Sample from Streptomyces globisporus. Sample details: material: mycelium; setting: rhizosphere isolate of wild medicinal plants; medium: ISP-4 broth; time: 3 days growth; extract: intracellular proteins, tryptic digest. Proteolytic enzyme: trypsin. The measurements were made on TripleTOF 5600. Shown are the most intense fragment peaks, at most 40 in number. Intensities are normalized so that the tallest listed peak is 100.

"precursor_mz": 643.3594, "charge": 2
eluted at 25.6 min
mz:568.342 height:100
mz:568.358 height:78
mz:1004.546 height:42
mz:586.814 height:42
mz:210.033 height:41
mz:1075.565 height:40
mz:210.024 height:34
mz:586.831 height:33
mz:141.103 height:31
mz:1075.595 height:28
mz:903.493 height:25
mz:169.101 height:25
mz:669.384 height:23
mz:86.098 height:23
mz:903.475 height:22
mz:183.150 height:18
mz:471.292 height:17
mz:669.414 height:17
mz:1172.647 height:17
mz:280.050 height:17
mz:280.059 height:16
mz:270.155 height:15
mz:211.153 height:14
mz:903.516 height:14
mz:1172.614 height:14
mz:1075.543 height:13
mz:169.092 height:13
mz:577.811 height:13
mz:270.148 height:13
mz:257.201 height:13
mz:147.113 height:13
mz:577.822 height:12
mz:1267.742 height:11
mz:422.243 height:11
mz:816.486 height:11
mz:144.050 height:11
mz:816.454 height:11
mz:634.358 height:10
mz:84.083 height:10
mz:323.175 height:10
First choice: IPATSFTPPQVK
Confidence: 0.99
Mods: none
Chemical formula: C60H96N14O17
Error: -2.8 ppm
Cleavages seen: 9 of 11
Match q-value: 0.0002
Labelled peaks: 86.10 imm L/I; 147.11 y(1); 183.15 a(2); 471.29 y(4); 568.34 y(5); 577.81 y(11)-H2O^2; 586.81 y(11)^2; 634.36 precursor-H2O^2; 669.38 y(6); 816.45 y(7); 903.49 y(8); 1004.55 y(9); 1075.57 y(10); 1172.65 y(11)